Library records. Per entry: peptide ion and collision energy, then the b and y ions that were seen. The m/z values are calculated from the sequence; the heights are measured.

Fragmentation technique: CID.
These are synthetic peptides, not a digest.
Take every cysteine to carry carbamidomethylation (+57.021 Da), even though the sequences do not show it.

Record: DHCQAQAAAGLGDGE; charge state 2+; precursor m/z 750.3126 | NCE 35
253.093 2 b2
320.109 3 y3
377.130 27 y4
406.161 2 b7++
413.124 4 b3
441.680 3 b8++
477.198 3 b9++
490.214 16 y5
505.709 9 b10++
541.182 10 b4
547.236 70 y6
562.251 15 b11++
590.762 8 b12++
612.219 23 b5
618.273 74 y7
648.275 20 b13++
676.786 64 b14++
689.310 44 y8
692.799 46 y14++
740.278 64 b6
760.347 18 y9
811.315 47 b7
882.352 81 b8
888.406 15 y10
953.389 100 b9
959.443 8 y11
1010.411 22 b10
1087.501 2 y12
1123.495 92 b11
1180.516 10 b12
1247.532 2 y13
1295.543 2 b13
1352.565 2 b14

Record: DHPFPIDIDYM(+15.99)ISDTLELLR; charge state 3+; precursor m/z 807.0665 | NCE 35
253.093 2 b2
288.203 13 y2
401.287 22 y3
411.693 1 b7++
468.235 2 b8++
497.214 4 b4
525.748 5 b9++
530.330 50 y4
603.824 9 y10++
607.280 9 b10++
643.414 16 y5
680.798 71 b11++
685.355 16 y11++
707.351 8 b6
737.340 65 b12++
742.869 6 y12++
744.461 16 y6
780.856 37 b13++
799.411 7 y13++
822.378 8 b7
838.369 10 b14++
856.924 2 y14++
859.488 30 y7
888.893 28 b15++
913.466 2 y15++
935.462 12 b8
945.435 31 b16++
946.520 100 y8
961.993 5 y16++
1009.956 52 b17++
1035.527 3 y17++
1050.489 19 b9
1059.604 29 y9
1066.498 59 b18++
1084.053 7 y18++
1123.040 91 b19++
1152.583 1 y19++
1206.640 11 y10
1213.552 10 b10
1360.588 12 b11
1473.672 2 b12
1484.730 1 y12

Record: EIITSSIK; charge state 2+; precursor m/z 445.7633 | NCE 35
147.113 6 y1
243.134 5 b2
260.197 3 y2
324.700 33 y6++
347.229 21 y3
356.218 1 b3
381.242 1 y7++
434.261 51 y4
535.309 100 y5
648.393 31 y6
744.414 1 b7

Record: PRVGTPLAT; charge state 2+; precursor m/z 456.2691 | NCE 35
191.103 7 y2
254.161 2 b2
304.679 3 b6++
353.230 2 b3
361.221 8 b7++
396.740 100 b8++
401.239 10 y4
410.251 2 b4
511.299 12 b5
721.436 23 b7
792.473 24 b8

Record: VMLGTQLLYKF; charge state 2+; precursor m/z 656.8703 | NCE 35
231.116 8 b2
294.181 26 y2
344.200 5 b3
406.239 5 y6++
457.245 21 y3
485.274 3 y8++
502.269 3 b5
541.816 18 y9++
570.329 10 y4
574.331 100 b10++
607.336 8 y10++
630.328 13 b6
683.413 5 y5
743.412 10 b7
811.471 5 y6
856.496 21 b8
912.519 8 y7
969.540 13 y8
1019.559 69 b9
1082.625 23 y9
1147.654 21 b10

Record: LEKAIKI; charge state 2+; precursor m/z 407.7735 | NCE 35
243.134 43 b2
260.197 29 y2
286.710 14 y5++
342.226 57 b6++
351.231 29 y6++
572.413 100 y5
683.445 71 b6
701.456 29 y6

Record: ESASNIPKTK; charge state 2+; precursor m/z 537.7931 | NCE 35
248.160 6 y2
429.756 6 y8++
473.308 100 y4
489.194 6 b5
586.392 12 y5
602.278 12 b6
700.435 12 y6
787.467 9 y7
858.504 9 y8
928.473 6 b9

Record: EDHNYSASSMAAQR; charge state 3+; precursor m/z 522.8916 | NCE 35
175.119 5 y1
288.650 7 y5++
303.178 12 y2
332.166 7 y6++
373.641 10 b6++
374.215 83 y3
375.682 24 y7++
409.159 14 b7++
411.200 5 y8++
445.252 100 y4
452.675 17 b8++
496.179 19 b4
561.711 43 b10++
576.292 29 y5
597.230 69 b11++
632.749 17 b12++
659.242 2 b5
663.324 17 y6
696.778 19 b13++
750.356 10 y7
817.311 12 b7
904.343 5 b8
991.375 7 b9

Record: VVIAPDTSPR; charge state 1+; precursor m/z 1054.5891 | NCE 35
312.228 1 b3
359.204 6 y3
383.265 3 b4
460.251 100 y4
480.318 2 b5
575.278 2 y5
672.331 11 y6
696.393 5 b7
743.368 7 y7
783.425 4 b8
856.452 4 y8
880.477 1 b9
955.521 1 y9

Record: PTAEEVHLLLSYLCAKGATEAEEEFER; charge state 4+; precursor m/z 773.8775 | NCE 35
304.162 3 y2
382.682 41 b7++
399.187 5 b4
419.682 3 y6++
439.224 53 b8++
451.230 13 y3
455.201 3 y7++
495.766 28 b9++
519.722 3 y8++
528.230 10 b5
552.308 23 b10++
570.246 5 y9++
580.273 21 y4
595.824 11 b11++
609.322 4 b16+++
627.298 9 b6
628.329 10 b17+++
634.276 2 y11++
652.008 13 b18+++
663.967 3 y17+++
677.356 11 b12++
685.691 7 b19+++
698.323 9 y12++
701.661 20 y18+++
709.315 30 y5
728.705 9 b20+++
733.898 8 b13++
739.356 4 y19+++
752.384 30 b21+++
764.357 17 b7
795.398 20 b22+++
813.857 47 y14++
822.737 9 y21+++
838.358 35 y6
849.432 10 b15++
855.760 33 y22+++
870.399 51 y15++
877.441 12 b8
881.427 5 b24+++
898.774 8 y23+++
909.395 28 y7
913.479 8 b16++
930.449 2 b25+++
941.990 16 b17++
951.931 59 y16++
965.467 58 y25+++
977.509 21 b18++
990.525 16 b9
995.447 100 y17++
999.150 32 y26+++
1028.033 5 b19++
1038.438 9 y8
1051.989 80 y18++
1092.554 17 b20++
1103.609 10 b10
1108.531 51 y19++
1128.073 5 b21++
1139.485 9 y9
1165.073 23 y20++
1190.642 3 b11
1192.594 12 b22++
1210.522 3 y10
1233.602 5 y21++
1257.115 1 b23++
1267.544 18 y11
1283.136 1 y22++
1321.636 1 b24++
1395.639 2 y12
1466.789 3 b13

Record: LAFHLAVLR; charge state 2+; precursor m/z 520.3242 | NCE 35
175.119 6 y1
185.128 4 b2
235.132 2 b4++
286.200 3 y5++
288.203 7 y2
332.197 2 b3
354.729 60 y6++
387.271 12 y3
428.264 100 y7++
433.268 1 b8++
458.309 60 y4
463.782 36 y8++
469.256 21 b4
571.393 72 y5
582.340 24 b5
653.377 8 b6
708.452 33 y6
752.445 7 b7
855.520 14 y7
865.529 5 b8
926.557 1 y8

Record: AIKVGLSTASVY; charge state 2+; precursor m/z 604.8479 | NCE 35
182.081 12 y1
185.128 4 b2
281.150 13 y2
313.223 13 b3
368.182 7 y3
412.292 19 b4
421.261 3 b9++
439.219 8 y4
464.777 9 b10++
469.313 11 b5
512.787 15 y10++
514.311 28 b11++
540.266 11 y5
569.329 5 y11++
582.397 39 b6
627.298 17 y6
669.429 14 b7
740.383 8 y7
770.477 12 b8
797.404 14 y8
841.514 25 b9
896.472 100 y9
928.546 35 b10
1024.567 44 y10
1027.615 63 b11